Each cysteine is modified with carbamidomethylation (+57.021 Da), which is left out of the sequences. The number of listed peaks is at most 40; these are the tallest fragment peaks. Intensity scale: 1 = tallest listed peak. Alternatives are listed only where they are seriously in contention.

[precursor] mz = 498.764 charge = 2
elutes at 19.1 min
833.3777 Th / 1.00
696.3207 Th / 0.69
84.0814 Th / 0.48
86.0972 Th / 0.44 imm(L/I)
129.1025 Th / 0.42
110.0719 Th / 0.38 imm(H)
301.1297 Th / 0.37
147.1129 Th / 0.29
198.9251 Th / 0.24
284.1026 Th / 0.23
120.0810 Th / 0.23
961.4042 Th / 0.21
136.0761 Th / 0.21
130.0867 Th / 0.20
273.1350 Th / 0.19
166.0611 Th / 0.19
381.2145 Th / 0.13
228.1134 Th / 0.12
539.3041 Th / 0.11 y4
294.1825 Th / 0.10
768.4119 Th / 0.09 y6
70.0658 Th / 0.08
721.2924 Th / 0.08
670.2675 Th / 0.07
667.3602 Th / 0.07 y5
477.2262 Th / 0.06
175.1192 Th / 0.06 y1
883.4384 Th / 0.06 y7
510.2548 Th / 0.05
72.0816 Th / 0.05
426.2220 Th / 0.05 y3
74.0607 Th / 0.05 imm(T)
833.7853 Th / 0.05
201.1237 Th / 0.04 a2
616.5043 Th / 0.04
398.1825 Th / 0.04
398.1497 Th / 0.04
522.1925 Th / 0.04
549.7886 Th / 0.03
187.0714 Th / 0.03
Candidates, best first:
  IDTQINHR (99%)
Modifications: none; Formula: C41H69N15O14; Calculated monoisotopic mass: 995.5148 Da; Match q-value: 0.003; Source protein: HD domain protein (FUT82_09725, A0A0B7GVK5); Position in protein: 29-36; Measured neutral mass: 995.513 Da; Residues the ladder does not order: N6-H7
Another precursor seems to contribute: YHGEESFK [z=2] - 147.1129: y1, 294.1825: y2, 301.1297: b2, 381.2145: y3, 510.2548: y4, 696.3207: y6, 833.3777: y7

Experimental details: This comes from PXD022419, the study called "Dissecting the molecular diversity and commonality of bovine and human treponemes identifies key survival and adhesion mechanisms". The sample: organism: Treponema phagedenis; material: cell pellet. Proteins were proteolysed with trypsin. The measurements were made on Q Exactive.